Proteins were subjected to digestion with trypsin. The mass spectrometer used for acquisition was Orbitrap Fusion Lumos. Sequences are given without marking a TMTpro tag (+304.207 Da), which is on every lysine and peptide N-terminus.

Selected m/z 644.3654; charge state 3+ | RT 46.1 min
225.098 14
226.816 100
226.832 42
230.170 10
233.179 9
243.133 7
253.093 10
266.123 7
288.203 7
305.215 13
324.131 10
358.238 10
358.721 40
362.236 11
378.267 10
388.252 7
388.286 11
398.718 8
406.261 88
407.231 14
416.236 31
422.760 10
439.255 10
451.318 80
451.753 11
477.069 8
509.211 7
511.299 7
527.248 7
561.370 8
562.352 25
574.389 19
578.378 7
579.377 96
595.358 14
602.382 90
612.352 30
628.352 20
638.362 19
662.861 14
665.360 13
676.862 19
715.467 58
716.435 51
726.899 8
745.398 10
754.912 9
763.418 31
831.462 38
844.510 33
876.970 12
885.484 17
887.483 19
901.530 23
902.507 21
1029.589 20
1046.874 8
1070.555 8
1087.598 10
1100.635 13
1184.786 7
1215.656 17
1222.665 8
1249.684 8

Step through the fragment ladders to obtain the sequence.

Neutral precursor mass: 1930.074 Da, from m/z 644.3654 at charge 3+.

y ions read from the C-terminal end; the starting point is water plus a proton (19.018):
y1 451.318: +432.300 = K(+304.21)
y2 579.377: +128.059 = Q
y3 716.435: +137.058 = H
y4 831.462: +115.027 = a gap consistent with D
y5 902.507: +71.045 = A
Spacing between the final y ion and MH+: 1028.57 = an open gap

b ions, from the N-terminus, starting at a proton (1.007):
b1 406.261: +405.254 = T with the terminal +304.21
b3 602.382: +196.121 = a gap, perhaps P + V
b4 715.467: +113.085 = L/I
b5 844.510: +129.043 = E
b6 901.530: +57.020 = G
b7 1029.589: +128.059 = Q
b8 1100.635: +71.046 = A
b9 1215.656: +115.021 = a gap consistent with D
Step from the final b ion to the whole peptide (MH+ - H2O): 697.42 = an open gap

So far the sequence reads T<196.121>LEGQA<115.021>HQK, with masses in place of the unread parts. I and L are not distinguished.

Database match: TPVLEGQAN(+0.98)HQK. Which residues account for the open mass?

196.121 Da is PV, whose residues add up to 196.121.
115.021 Da is N(+0.98), whose residues add up to 115.027.
The whole peptide comes to 1930.077 Da, against 1930.074 measured.

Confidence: 0.99
Labelled peaks: 225.10 (int. N(+0.98)H-CO), 243.13 (int. LE), 253.09 (int. N(+0.98)H), 266.12 (int. HQ), 305.22 (cleaved tag), 324.13 (int. AN(+0.98)H), 358.72 (y3++), 378.27 (a1), 406.26 (b1), 416.24 (y4++), 439.26 (int. PVLE), 451.32 (y1), 451.75 (y5++), 561.37 (y2-H2O), 562.35 (y2-NH3), 574.39 (a3), 579.38 (y2), 602.38 (b3), 638.36 (parent-H2O+++), 665.36 (y9++), 676.86 (b10++), 715.47 (b4), 716.44 (y3), 754.91 (y11-NH3++), 763.42 (y11++), 831.46 (y4), 844.51 (b5), 885.48 (y5-NH3), 901.53 (b6), 902.51 (y5), 1029.59 (b7), 1070.56 (y7-NH3), 1100.64 (b8), 1215.66 (b9)